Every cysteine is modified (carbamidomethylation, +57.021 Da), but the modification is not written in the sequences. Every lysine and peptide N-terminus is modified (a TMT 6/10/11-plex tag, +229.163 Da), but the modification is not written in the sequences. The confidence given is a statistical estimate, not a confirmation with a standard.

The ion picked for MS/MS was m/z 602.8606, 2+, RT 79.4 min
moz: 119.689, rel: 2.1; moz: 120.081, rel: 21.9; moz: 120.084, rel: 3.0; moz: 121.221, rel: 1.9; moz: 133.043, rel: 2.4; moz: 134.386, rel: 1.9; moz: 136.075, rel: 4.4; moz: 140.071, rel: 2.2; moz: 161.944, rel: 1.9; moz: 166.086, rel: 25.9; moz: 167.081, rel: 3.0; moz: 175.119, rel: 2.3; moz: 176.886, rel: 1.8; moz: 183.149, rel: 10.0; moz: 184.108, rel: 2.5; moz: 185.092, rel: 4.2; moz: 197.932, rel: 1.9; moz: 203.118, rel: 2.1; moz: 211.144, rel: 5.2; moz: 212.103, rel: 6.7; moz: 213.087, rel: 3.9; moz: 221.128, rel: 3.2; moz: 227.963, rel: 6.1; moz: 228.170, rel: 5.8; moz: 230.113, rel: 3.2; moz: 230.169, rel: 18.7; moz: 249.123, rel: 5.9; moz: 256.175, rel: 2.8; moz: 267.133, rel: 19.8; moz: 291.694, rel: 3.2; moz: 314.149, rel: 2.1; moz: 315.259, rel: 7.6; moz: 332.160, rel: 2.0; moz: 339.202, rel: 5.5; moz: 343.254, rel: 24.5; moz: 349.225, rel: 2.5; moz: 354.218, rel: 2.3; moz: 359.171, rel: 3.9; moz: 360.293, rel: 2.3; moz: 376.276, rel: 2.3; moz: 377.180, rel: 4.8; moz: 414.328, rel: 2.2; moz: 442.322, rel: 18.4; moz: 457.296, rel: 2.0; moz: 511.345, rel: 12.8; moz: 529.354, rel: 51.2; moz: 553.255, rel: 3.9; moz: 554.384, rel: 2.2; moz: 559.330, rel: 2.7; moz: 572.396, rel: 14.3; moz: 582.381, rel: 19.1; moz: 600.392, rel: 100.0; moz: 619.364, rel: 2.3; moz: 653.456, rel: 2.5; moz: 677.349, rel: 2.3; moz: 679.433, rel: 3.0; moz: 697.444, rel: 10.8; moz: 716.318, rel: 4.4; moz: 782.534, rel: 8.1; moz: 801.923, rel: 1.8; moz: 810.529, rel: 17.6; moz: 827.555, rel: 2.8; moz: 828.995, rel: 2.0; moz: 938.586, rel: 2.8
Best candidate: IVSAPLQTF (almost certain)
Modifications: only the fixed ones
Molecular formula: C54[13C]4H94N11[15N]O15
Monoisotopic mass: 1203.7066 Da
Protein: Terribly reduced optic lobes, isoform BD (trol, A0ACD4DAU3)
Protein positions: 3080-3088
Precursor neutral mass: 1203.707 Da
Residues whose order the peaks leave open: none
Ions assigned: [(600.392, "b4"), (529.354, "b3"), (166.086, "y1"), (343.254, "b1"), (120.081, "imm F"), (267.133, "y2"), (582.381, "b4-H2O"), (230.169, "whole tag"), (442.322, "b2"), (810.529, "b6"), (572.396, "a4"), (511.345, "b3-H2O"), (697.444, "b5"), (183.149, "int. PL-CO"), (782.534, "a6"), (315.259, "a1"), (212.103, "int. QT-H2O"), (249.123, "y2-H2O"), (339.202, "int. PLQ"), (211.144, "int. PL"), (377.180, "y3-H2O"), (230.113, "int. QT"), (679.433, "b5-H2O"), (938.586, "b7"), (414.328, "a2")]

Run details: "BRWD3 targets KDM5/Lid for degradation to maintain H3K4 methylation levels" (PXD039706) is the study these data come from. organism=Drosophila melanogaster. Recorded for this sample: material: embryos; time: 18-24 h after egg laying; extract: anti-HA immunoprecipitation; mixed conditions: BRWD3-HA IP and Oregon-R control IP, 3 replicates each. Proteins were subjected to digestion with trypsin. Instrument and fragmentation method: Orbitrap Fusion, HCD.